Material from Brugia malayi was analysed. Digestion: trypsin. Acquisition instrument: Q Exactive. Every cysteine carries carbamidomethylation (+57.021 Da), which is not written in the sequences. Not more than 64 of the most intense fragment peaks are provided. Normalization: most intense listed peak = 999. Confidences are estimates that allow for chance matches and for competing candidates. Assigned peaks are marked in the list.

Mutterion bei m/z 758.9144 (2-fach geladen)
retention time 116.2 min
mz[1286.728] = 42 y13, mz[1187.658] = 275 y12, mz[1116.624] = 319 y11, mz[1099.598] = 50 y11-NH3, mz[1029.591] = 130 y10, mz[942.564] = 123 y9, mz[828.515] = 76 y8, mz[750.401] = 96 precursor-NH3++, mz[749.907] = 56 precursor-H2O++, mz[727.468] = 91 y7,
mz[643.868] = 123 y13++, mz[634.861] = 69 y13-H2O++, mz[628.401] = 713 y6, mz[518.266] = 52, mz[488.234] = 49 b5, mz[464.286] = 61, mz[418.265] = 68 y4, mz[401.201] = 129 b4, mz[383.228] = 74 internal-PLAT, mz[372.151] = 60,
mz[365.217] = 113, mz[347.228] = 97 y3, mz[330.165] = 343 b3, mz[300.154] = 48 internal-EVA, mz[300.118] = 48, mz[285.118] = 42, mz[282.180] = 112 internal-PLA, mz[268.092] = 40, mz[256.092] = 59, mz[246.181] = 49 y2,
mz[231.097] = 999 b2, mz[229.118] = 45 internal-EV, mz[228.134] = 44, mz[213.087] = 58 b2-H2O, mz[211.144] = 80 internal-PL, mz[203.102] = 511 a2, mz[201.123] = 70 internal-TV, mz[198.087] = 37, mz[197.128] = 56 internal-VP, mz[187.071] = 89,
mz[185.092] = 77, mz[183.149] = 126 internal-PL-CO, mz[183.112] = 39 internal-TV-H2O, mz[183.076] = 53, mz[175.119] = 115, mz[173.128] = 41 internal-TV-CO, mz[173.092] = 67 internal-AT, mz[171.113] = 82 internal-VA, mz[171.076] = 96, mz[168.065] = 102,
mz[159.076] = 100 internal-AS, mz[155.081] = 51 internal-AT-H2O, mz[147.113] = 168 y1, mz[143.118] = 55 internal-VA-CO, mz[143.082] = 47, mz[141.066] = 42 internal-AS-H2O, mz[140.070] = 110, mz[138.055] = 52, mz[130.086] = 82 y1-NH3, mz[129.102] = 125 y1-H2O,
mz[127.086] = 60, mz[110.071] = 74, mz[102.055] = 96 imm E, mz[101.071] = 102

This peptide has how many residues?
15 residues long.

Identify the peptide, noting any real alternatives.
TEVASSNTVPLATVK - 99%

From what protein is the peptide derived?
Bm9133 (Bm9133, A0A0J9XLH0), residues 64 to 78 (other genes whose proteins hold it: 1).